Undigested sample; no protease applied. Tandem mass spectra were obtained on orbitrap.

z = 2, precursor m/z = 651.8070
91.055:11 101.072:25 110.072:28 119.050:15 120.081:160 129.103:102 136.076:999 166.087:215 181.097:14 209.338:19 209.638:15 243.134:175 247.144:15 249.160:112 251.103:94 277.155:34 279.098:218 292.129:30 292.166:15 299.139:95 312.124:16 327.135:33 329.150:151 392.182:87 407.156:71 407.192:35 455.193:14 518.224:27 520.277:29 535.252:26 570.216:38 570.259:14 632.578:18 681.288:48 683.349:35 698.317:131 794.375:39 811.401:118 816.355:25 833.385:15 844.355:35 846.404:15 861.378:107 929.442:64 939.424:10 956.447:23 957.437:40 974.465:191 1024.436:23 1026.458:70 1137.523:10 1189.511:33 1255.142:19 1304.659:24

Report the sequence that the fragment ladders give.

The uncharged mass of the precursor at m/z 651.8070 (2+) is 1301.599 Da.

y series, read from the C-terminus, beginning at water plus a proton (19.018):
y1 166.087: +147.069 = F
y2 329.150: +163.063 = Y
y? 1026.458: +697.308 = an open gap
y? 1189.511: +163.053 = Y
From the last y ion to the intact peptide (MH+): 113.10 = L/I

We read the b series from the N-terminus, starting from a proton (1.007):
b2 277.155: +276.148 = possibly L/I + Y (order not shown)
b4 520.277: +243.122 = possibly D + K, or R + S (order not shown)
b5 683.349: +163.072 = Y
b6 811.401: +128.052 = Q
b7 974.465: +163.064 = Y
b8 1137.523: +163.058 = Y
MH+ less water exceeds the last b ion by 147.07, corresponding to F

Combined: LY(243.122 Da)YQYYF. These steps give only the mass of each gap. L = Leu or Ile.

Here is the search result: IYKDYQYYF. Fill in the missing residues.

KD weighs 243.122, for the gap of 243.122.
The whole peptide comes to 1301.597 Da, against 1301.599 measured.

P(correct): 99%
Explained peaks:
136.076 imm. Y
279.098 internal DY
166.087 y1
974.465 b7
120.081 imm. F
329.150 y2
811.401 b6
249.160 a2
299.139 internal YY-CO
251.103 internal DY-CO
407.156 internal DYQ
1026.458 y7
957.437 b7-NH3
794.375 b6-NH3
570.216 internal DYQY
407.192 internal YKD
683.349 b5
277.155 b2
1189.511 y8
327.135 internal YY
292.129 internal YQ
520.277 b4
535.252 internal KDYQ
101.072 imm. Q
956.447 b7-H2O
292.166 internal YK
570.259 internal YKDY
455.193 internal YQY
1137.523 b8